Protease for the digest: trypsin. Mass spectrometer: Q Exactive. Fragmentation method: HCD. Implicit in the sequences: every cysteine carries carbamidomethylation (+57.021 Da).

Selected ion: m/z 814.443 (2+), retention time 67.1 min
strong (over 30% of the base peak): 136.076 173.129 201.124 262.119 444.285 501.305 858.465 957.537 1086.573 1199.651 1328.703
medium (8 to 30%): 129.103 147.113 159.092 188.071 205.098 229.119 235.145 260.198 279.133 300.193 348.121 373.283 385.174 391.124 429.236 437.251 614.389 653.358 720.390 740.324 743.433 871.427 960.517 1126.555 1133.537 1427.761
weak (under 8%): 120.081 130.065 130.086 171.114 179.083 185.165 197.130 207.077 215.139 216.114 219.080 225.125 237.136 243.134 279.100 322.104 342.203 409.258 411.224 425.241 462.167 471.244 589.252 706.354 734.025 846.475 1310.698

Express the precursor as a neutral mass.
1626.871 Da, found by subtracting 1.00728 from the m/z and multiplying the difference by 2.

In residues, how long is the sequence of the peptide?
Residue count: 15.

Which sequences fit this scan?
TVVELEVDEIGPSLK
Match confidence: 0.99

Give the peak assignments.
b2 (201.12) | a2 (173.13) | y5 (501.31) | y10 (1086.57) | y11 (1199.65) | y8 (858.47) | y9 (957.54) | y12 (1328.70) | y4 (444.29) | internal VE (229.12) | y13 (1427.76) | y1 (147.11) | y2 (260.20) | b3 (300.19) | y7 (743.43) | b4 (429.24) | y6 (614.39) | y1-H2O (129.10) | b6-H2O (653.36) | y12-H2O (1310.70) | internal VEL (342.20) | internal EL-H2O (225.13) | internal VELE (471.24) | y1-NH3 (130.09) | b4-H2O (411.22) | internal EL (243.13) | internal EL-CO (215.14) | internal IG (171.11)

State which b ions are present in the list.
b2, b3 and b4.